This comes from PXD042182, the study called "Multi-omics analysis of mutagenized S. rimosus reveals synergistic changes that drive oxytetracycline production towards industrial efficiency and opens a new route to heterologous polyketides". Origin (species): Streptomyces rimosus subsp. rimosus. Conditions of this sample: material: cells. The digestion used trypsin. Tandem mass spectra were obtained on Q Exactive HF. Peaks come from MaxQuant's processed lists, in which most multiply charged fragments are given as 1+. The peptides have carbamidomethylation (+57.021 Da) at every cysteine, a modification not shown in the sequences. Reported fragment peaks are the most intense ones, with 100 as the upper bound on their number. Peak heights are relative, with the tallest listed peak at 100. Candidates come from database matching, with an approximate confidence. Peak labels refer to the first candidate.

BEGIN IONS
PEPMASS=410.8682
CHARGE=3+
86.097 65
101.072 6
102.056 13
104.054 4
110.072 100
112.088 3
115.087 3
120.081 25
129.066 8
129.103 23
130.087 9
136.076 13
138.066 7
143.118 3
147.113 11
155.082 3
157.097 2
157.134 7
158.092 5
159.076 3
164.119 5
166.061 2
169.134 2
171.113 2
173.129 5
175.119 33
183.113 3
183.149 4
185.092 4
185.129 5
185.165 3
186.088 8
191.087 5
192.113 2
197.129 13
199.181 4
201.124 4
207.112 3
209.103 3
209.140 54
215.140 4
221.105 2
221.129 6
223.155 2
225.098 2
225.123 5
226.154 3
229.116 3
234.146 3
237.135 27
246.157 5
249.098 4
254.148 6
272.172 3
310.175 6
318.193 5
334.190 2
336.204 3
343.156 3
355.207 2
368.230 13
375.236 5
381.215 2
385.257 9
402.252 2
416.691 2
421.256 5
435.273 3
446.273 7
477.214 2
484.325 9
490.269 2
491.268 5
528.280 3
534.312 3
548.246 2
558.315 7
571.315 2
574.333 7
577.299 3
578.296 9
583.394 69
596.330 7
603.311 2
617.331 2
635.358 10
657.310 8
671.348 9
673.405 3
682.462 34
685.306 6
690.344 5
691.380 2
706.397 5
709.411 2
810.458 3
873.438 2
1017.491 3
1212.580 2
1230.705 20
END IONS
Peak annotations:
y1 +K: 147.11
y2 +Y: 310.18
y3 +A: 381.22
y4 +F: 528.28
y7 +HAH: 873.44
y1-18: 129.10
y1-17: 130.09
b2-18: 225.12
b4-18: 477.21
b5-18: 548.25
b6-18: 685.31
b6-18(2+): 343.16
b7-18(2+): 416.69
a1: 102.06
a2: 215.14
immonium L/I: 86.10
immonium H: 110.07
immonium F: 120.08
immonium Y: 136.08
Ranking:
  EIDHAHFAYK	near certain
Theoretical neutral mass: 1229.5829 Da
Precursor mass error: -0.1 ppm
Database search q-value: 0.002
Protein's organism: Streptomyces rimosus